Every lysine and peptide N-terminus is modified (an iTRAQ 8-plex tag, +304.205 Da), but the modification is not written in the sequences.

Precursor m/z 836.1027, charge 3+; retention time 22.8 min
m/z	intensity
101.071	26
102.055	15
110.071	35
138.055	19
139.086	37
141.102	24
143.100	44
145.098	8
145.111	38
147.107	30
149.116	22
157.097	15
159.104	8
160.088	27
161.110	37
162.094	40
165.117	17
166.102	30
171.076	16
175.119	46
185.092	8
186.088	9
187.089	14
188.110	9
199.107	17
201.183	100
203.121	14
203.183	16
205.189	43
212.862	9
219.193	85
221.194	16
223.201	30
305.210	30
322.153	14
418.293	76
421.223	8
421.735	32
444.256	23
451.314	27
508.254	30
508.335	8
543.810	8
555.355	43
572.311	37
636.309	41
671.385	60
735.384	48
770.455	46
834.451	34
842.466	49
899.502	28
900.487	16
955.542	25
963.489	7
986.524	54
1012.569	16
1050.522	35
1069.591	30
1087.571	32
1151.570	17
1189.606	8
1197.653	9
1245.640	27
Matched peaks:
- 418.293: b(1)
- 671.385: y(6)-CH4SO
- 986.524: y(9)-CH4SO
- 842.466: b(5)
- 735.384: y(6)
- 770.455: y(7)-CH4SO
- 175.119: y(1)
- 555.355: b(2)
- 636.309: y(5)
- 572.311: y(5)-CH4SO
- 1050.522: y(9)
- 110.071: H immonium
- 834.451: y(7)
- 421.735: b(5)^2
- 1087.571: y(10)-CH4SO
- 305.210: intact tag
- 1069.591: b(8)
- 508.254: y(4)
- 1245.640: y(12)-CH4SO
- 101.071: Q immonium
- 955.542: b(6)
- 444.256: y(4)-CH4SO
- 1151.570: y(10)
- 1012.569: b(7)
- 102.055: E immonium
- 322.153: y(2)
- 1197.653: b(9)
- 421.223: y(3)
- 963.489: y(8)
Leading candidate: LHTADLGGQGTTSEVVQSVM[Oxidation]R [very strong]
Elemental formula: C97[13C]7H176N31[15N]O37S; Calculated mass: 2505.2800 Da; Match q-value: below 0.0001; Protein's organism: Acanthochromis polyacanthus; Neutral mass: 2505.286 Da; Residues whose order the peaks leave open: T3-D5, G10-T11

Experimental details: The material is from Acanthochromis polyacanthus. Sample conditions: material: whole brain; time: juvenile, 5 weeks old; extract: protein, tryptic peptides, SCX fractionated; mixed channels: control and elevated CO2 (short-term, long-term, inter-generational) for sensitive and tolerant parental phenotypes. Digestion protease: trypsin. Data acquired on Q Exactive HF.